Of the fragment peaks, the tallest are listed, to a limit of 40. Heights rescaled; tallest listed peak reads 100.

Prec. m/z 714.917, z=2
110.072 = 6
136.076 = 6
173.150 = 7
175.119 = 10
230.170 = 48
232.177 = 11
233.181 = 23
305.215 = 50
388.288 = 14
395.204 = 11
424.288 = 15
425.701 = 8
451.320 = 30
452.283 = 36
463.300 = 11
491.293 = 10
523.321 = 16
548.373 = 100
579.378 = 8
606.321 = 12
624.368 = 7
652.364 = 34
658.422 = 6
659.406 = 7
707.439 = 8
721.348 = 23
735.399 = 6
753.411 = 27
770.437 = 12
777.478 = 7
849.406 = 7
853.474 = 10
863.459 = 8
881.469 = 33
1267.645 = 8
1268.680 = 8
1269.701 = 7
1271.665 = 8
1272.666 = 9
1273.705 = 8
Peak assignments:
* 305.215 = intact tag
* 424.288 = a1
* 451.320 = y1
* 452.283 = b1
* 523.321 = b2
* 548.373 = y2
* 624.368 = a3
* 652.364 = b3
* 658.422 = y3-18
* 659.406 = y3-17
* 735.399 = b4-18
* 753.411 = b4
* 777.478 = y4
* 853.474 = a5
* 863.459 = b5-18
* 881.469 = b5
Best candidate: [TMTpro]-FAETQPK[TMTpro]
Confidence: 99%
PTMs: a TMTpro tag on the N-terminus and a TMTpro tag on K7
Elemental formula: C53[13C]14H107N11[15N]4O18
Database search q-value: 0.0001
Organism: Homo sapiens

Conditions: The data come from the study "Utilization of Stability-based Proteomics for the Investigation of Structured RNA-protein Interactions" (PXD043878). The sample originates from Homo sapiens. Experimental condition: strain: LNCaP; material: nuclear lysate. Peptides were generated by digestion with trypsin. Acquisition: HCD on Orbitrap Exploris 480.